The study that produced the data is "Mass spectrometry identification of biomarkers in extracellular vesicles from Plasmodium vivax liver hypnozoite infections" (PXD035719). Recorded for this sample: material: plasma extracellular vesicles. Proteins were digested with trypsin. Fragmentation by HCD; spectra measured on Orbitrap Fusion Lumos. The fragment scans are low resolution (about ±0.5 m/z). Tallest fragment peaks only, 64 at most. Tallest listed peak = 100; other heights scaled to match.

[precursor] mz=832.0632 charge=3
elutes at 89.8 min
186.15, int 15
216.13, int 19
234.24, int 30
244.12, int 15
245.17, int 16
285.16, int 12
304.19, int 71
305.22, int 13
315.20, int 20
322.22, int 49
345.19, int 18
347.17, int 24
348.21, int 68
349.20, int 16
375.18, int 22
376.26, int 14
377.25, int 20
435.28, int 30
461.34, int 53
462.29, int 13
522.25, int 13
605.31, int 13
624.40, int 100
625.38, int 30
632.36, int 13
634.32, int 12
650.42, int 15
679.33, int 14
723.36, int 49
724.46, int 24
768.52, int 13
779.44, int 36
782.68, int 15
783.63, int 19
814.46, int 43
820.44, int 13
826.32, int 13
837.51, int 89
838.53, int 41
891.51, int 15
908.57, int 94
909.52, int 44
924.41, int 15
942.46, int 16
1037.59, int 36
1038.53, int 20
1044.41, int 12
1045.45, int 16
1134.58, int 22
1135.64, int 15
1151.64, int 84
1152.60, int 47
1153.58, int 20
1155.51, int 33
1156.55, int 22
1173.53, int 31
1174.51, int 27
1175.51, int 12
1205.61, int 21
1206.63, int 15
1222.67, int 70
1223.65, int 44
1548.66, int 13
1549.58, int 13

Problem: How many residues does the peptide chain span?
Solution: 23 residues long.

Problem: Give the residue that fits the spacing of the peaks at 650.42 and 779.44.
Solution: It works out to 129.02, which fits glutamate (E) (residue mass 129.04).

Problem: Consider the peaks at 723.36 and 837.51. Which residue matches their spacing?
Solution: That is a gap of 114.15, so it matches asparagine (N) (residue mass 114.04).

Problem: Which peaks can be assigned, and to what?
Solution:
624.40 y5
908.57 y8
837.51 y7
1151.64 y10
304.19 b3-H2O
1222.67 y11
348.21 y3
461.34 y4
723.36 y6
322.22 b3
1152.60 y10 13C
909.52 y8 13C
1223.65 y11 13C
838.53 y7 13C
1037.59 y9
779.44 b7
1155.51 b11-H2O
1173.53 b11
625.38 y5 13C
234.24 y2
435.28 b4
1174.51 b11 13C
724.46 y6 13C
1156.55 b11-H2O 13C
1134.58 y10-NH3
1205.61 y11-NH3
1038.53 y9 13C
216.13 y2-H2O
942.46 b8
924.41 b8-H2O
650.42 b6
1135.64 y10-NH3 13C
1206.63 y11-NH3 13C
891.51 y8-NH3
522.25 b5
820.44 y7-NH3 or b16-H2O++
462.29 y4 13C
826.32 prec-H2O+++
632.36 b6-H2O

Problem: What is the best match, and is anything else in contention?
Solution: SSFLSQEYSGSVANEANVYLNSK, 99%

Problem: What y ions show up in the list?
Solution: y2, y3, y4, y5, y6, y7, y8, y9, y10 and y11.

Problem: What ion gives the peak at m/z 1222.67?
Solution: m/z 1222.67 is labelled y11, which refers to the last 11 residues (ANEANVYLNSK), charge 1+.

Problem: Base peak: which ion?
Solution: At m/z 624.40: y5, corresponding to the last 5 residues (YLNSK), charge 1+.

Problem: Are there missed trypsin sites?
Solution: The peptide contains none.